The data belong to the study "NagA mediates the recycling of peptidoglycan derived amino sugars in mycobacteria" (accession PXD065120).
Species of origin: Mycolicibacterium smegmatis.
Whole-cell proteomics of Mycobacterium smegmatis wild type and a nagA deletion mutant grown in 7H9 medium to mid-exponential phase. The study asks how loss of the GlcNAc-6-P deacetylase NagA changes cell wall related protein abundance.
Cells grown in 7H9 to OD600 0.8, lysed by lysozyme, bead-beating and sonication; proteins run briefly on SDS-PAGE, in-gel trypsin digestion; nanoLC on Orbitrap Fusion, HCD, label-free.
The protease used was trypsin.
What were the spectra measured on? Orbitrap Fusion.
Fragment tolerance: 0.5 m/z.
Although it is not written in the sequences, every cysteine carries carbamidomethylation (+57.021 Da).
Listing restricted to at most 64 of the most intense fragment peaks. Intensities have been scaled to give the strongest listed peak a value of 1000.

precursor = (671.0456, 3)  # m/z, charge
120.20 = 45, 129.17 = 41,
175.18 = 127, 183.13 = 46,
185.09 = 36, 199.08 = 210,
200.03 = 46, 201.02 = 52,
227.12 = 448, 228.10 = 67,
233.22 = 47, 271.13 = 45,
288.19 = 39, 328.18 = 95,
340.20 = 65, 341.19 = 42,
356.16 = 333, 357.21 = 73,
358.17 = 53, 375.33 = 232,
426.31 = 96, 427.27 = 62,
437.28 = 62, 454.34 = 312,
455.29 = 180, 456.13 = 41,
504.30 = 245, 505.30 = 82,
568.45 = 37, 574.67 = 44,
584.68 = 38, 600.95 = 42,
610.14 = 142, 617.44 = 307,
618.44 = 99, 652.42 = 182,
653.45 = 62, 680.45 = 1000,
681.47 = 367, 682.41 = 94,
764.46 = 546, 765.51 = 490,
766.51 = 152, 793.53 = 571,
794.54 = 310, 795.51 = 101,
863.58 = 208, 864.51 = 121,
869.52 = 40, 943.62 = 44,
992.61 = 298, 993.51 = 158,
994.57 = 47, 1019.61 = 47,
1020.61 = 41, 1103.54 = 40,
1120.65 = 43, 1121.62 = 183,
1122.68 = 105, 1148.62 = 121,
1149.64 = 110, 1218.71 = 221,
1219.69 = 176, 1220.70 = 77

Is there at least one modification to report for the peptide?
The answer is no.

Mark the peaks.
680.45 -> b6 | 793.53 -> b7 | 764.46 -> y6 | 681.47 -> b6 M+1 | 454.34 -> b4 | 794.54 -> b7 M+1 | 617.44 -> y5 | 992.61 -> y8 | 504.30 -> y4 | 375.33 -> y3 | 1218.71 -> y10 | 863.58 -> y7 | 1121.62 -> y9 | 652.42 -> a6 | 1219.69 -> y10 M+1 | 993.51 -> y8 M+1 | 610.14 -> y10^2 | 175.18 -> y1 | 1148.62 -> b10 | 864.51 -> y7 M+1 | 1149.64 -> b10 M+1 | 1122.68 -> y9 M+1 | 618.44 -> y5 M+1 | 426.31 -> a4 | 505.30 -> y4 M+1 | 1019.61 -> b9 | 120.20 -> immonium F | 271.13 -> y2-NH3 | 600.95 -> y10-H2O^2 | 129.17 -> a1 | 288.19 -> y2

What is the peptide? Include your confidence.
RLAIPELPEEVFIESLR
Conf.: very strong, 99%
Alternative assignments: nothing close

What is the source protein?
Branched-chain-amino-acid aminotransferase (ilvE, A0R066), residues 108 to 124.